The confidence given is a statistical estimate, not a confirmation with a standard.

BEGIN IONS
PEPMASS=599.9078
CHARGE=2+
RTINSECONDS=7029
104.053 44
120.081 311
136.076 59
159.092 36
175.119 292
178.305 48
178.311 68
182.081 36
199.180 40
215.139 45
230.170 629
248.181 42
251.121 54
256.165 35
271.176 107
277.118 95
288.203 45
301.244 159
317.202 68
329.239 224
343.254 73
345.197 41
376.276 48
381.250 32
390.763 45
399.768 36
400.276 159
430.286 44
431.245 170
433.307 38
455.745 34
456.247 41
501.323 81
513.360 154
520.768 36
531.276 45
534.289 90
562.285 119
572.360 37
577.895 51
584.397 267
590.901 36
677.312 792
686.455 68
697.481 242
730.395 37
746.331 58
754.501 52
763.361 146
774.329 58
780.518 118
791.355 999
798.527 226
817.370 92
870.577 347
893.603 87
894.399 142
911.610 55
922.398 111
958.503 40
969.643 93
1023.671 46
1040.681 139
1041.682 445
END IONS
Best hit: [TMT6plex]-VALALTLLR [99%]
Matched intensity: 38%
Backbone bonds with an ion: 8 of 8
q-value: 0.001
Observed mass: 1197.801 Da
Order not fixed by the main ion series: none
Ions assigned: 175.119 is y1; 230.170 is cleaved tag; 256.165 is int ALA; 271.176 is y2-NH3; 288.203 is y2; 301.244 is a1; 329.239 is b1; 400.276 is b2; 513.360 is b3; 584.397 is b4; 590.901 is prec-H2O++; 686.455 is y6; 697.481 is b5; 780.518 is b6-H2O; 798.527 is b6; 870.577 is y8; 893.603 is b7-H2O; 911.610 is b7

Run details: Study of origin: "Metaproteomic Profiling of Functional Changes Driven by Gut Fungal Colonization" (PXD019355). The sample was prepared from Mus musculus. The sample: material: jejunal tissue. Enzyme used for proteolysis: trypsin. The spectra come from Orbitrap Fusion Lumos, and fragmentation was by HCD.